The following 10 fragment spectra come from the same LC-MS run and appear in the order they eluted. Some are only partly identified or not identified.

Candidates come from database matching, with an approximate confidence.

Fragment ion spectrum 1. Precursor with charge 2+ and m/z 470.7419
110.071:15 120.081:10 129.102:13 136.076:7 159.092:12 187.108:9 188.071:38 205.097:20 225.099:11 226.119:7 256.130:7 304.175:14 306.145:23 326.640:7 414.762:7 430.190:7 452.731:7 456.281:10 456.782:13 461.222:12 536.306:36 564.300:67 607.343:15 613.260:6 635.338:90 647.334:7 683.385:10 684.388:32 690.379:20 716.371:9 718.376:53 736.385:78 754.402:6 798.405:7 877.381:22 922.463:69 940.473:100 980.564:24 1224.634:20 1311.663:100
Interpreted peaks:
y1+	205.097
y2+	306.145
y7+	798.405
b6+	564.300
b7+	635.338
b8+	736.385
b8-H2O+	718.376
a6+	536.306
a7+	607.343
parent+	940.473
imm H	110.071
imm W	159.092
Ranking:
1. AAARGHATW | 90%
Order not shown by the fragments: A3-H6

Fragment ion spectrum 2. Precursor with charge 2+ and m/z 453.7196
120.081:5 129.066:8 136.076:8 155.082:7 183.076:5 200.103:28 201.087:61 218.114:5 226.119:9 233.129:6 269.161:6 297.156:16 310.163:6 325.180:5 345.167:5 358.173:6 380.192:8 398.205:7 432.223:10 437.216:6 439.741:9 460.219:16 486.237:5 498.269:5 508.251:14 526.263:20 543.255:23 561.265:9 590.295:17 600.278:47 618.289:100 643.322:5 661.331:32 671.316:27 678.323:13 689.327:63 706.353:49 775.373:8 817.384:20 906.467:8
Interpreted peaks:
y2+	218.114
b5+	460.219
b6+	561.265
b7+	618.289
b8+	689.327
b9+	817.384
y2-H2O+	200.103
y2-NH3+	201.087
b6-H2O+	543.255
b7-H2O+	600.278
b8-H2O+	671.316
a2+	233.129
a5+	432.223
a7+	590.295
a8+	661.331
int(AG)	129.066
int(PAG)	226.119
int(PAGA)	297.156
int(TGAQ)	358.173
int(PAGAT)	398.205
imm Y	136.076
Ranking:
1. YPAGATGAQA | 90%
Order not shown by the fragments: Y1-A5

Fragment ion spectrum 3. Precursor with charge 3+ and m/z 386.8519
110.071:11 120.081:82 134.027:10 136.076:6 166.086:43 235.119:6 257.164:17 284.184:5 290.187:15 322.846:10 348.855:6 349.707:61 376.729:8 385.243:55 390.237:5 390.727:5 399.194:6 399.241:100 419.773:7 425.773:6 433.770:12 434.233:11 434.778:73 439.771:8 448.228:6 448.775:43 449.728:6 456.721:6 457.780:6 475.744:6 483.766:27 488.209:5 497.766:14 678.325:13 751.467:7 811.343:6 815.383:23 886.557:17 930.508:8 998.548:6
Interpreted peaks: no assignments
Ranking: no confident match

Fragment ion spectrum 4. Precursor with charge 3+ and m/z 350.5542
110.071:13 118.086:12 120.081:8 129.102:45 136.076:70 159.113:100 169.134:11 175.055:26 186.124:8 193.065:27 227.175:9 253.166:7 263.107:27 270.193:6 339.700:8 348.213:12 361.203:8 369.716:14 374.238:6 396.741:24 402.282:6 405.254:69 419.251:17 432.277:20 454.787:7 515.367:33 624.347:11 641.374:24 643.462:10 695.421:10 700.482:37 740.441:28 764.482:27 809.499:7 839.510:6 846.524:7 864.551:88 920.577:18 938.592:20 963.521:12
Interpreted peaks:
y1+	118.086
y3+	402.282
y4+	515.367
y5+	643.462
y6+	700.482
y7++	432.277
y7-NH3+	846.524
a2+	159.113
imm Y	136.076
Ranking:
1. SVYGKLRKV | 99%
Order not shown by the fragments: S1-V2, R7-K8

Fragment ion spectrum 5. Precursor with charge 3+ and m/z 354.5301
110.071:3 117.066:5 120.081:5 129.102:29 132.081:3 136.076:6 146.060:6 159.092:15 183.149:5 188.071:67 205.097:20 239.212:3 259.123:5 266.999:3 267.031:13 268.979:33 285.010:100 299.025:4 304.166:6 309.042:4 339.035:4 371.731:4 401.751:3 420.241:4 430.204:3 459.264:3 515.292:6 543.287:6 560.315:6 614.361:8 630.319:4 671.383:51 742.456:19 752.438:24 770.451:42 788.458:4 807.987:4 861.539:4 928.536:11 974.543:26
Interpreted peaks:
y1+	205.097
y2+	304.166
y6++	401.751
y7++	459.264
y8+	974.543
b5++	259.123
b6+	630.319
b8-H2O++	420.241
a2+	117.066
imm W	159.092
Ranking:
1. SGDRTIKVW | 98%
Order not shown by the fragments: R4-T5

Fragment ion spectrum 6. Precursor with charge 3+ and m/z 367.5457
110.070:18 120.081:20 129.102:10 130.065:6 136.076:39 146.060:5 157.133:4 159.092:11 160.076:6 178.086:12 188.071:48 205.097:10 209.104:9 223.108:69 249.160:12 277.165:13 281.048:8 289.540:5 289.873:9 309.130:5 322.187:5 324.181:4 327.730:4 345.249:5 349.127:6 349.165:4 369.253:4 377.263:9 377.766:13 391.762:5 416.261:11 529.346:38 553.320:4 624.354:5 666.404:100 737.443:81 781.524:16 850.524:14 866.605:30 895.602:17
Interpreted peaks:
y3+	416.261
y4+	553.320
y4++	277.165
y5+	666.404
y6+	737.443
y7+	850.524
a2+	223.108
int(AIH)	322.187
imm H	110.070
imm Y	136.076
Ranking:
1. SYLAIHQRI | 95%
Order not shown by the fragments: S1-Y2, Q7-I9

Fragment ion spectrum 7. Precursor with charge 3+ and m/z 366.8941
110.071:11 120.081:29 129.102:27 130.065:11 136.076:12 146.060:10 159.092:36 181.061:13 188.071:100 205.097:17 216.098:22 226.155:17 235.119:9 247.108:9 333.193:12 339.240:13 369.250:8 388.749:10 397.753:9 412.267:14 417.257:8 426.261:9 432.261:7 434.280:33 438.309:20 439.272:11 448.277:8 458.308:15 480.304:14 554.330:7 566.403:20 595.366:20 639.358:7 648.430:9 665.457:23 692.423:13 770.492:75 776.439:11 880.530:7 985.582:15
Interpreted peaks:
y1+	205.097
y2+	333.193
y3+	432.261
y6+	770.492
y8+	985.582
b5+	554.330
int(PKI)	339.240
int(PKIV)	438.309
int(PKIVK)	566.403
imm W	159.092
Ranking:
1. LSQPKIVKW | 99%
Order not shown by the fragments: S2-Q3, P4-K5

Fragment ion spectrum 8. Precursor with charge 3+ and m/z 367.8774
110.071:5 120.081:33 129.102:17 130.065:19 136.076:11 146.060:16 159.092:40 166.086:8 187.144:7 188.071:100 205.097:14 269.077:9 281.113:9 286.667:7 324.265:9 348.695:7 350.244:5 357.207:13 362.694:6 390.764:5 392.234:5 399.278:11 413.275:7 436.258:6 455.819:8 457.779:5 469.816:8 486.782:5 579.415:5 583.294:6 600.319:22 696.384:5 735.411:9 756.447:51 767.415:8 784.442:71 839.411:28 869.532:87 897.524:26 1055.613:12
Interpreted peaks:
y1+	205.097
b5+	600.319
b6++	357.207
b7+	784.442
b8+	897.524
b5-NH3+	583.294
b6-NH3+	696.384
b6-NH3++	348.695
b7-NH3+	767.415
a7+	756.447
a8+	869.532
imm W	159.092
Ranking:
1. SARREIALW | 95%
Order not shown by the fragments: S1-E5

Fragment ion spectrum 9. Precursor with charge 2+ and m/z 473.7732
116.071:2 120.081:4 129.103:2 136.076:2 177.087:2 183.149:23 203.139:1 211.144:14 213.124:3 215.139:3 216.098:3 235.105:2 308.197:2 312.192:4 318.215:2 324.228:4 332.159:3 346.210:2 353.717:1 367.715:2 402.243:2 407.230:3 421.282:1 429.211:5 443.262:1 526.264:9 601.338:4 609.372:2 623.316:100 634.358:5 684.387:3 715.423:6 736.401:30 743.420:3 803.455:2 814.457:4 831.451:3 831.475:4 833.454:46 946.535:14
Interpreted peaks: no assignments
Ranking: no confident match

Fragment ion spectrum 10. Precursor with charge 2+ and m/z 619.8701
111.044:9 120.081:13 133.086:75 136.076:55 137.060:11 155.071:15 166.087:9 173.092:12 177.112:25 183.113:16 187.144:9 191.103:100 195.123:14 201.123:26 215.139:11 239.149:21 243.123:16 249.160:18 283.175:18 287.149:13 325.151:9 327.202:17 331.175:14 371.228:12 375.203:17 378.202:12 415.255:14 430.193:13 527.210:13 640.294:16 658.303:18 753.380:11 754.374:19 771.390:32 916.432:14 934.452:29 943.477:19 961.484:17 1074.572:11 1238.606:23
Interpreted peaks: no assignments
Ranking: unassigned

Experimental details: The sample derives from Homo sapiens. Digestion enzyme: none used. Data acquired on Orbitrap Ascend.